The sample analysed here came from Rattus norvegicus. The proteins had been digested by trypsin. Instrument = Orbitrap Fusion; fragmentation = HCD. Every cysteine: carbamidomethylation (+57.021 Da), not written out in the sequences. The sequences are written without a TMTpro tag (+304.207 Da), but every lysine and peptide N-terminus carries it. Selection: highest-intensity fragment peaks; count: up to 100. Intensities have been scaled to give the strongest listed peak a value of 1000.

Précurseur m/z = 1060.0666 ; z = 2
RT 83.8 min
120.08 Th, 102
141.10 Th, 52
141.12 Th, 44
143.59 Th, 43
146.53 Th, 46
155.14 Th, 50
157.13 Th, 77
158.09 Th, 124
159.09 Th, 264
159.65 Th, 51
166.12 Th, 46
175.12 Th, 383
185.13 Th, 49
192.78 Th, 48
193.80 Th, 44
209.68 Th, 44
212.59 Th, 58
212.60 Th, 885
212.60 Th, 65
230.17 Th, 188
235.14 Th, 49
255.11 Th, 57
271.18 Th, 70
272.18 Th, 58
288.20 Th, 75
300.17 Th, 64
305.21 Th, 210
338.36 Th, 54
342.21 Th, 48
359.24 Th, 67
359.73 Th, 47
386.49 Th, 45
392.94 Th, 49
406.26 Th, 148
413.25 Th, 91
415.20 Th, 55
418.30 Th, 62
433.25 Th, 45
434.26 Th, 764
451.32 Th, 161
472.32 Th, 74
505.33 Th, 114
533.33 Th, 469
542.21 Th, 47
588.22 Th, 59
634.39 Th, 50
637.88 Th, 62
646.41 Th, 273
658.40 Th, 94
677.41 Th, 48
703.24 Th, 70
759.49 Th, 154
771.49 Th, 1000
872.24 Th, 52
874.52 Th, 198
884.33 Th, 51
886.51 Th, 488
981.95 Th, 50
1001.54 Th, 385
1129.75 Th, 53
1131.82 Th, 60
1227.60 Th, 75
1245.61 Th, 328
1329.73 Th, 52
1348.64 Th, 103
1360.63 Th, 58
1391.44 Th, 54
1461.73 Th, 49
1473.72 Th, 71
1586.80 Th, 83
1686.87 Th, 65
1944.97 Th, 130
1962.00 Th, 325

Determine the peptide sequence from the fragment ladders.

The neutral mass is 2118.119 Da for the 2+ precursor at m/z 1060.0666.

y series (read from the C-terminus; start 19.018, water plus a proton):
y1 175.12: +156.10 = R
y2 288.20: +113.08 = L/I
y3 359.24: +71.04 = A
y4 472.32: +113.08 = L/I
y5 658.40: +186.08 = W
y6 771.49: +113.09 = L/I
y7 886.51: +115.02 = D
y8 1001.54: +115.03 = D
y10 1245.61: +244.07 = perhaps D + E, or M(+15.99) + P (order unknown)
y11 1360.63: +115.02 = D
y12 1473.72: +113.09 = L/I
y13 1586.80: +113.08 = L/I
Difference between MH+ and the last y ion: 532.33 = perhaps D + L/I, or E + V, after taking off the terminal +304.21 (order unknown)

b series, read from the N-terminus, starting from a proton (1.007):
b1 434.26: +433.25 = E with the terminal +304.21
b2 533.33: +99.07 = V
b3 646.41: +113.08 = L/I
b4 759.49: +113.08 = L/I
b5 874.52: +115.03 = D
b? 1348.64: +474.12 = an unread stretch
b? 1461.73: +113.09 = L/I

Result: EVLLD(244.07 Da)DDLWLALR, incomplete where a mass is shown. Each L may be isoleucine.

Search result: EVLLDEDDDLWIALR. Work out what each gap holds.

- ED: calculated 244.070, observed 244.07
The peptide's calculated mass is 2118.117 Da.

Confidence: 0.99
Explained peaks: 771.49 y6, 434.26 b1, 886.51 y7, 533.33 b2, 1001.54 y8, 175.12 y1, 1245.61 y10, 646.41 b3, 159.09 imm(W), 305.21 intact tag, 874.52 b5, 759.49 b4, 406.26 a1, 158.09 y1-17, 505.33 a2, 1348.64 b9, 658.40 y5, 413.25 internal-LWI, 1586.80 y13, 157.13 internal-IA-28, 288.20 y2, 1227.60 y10-18, 472.32 y4, 1473.72 y12, 271.18 y2-17, 359.24 y3, 300.17 internal-LW, 272.18 internal-LW-28, 1360.63 y11, 415.20 internal-DLW, 1461.73 b10, 185.13 internal-IA, 342.21 y3-17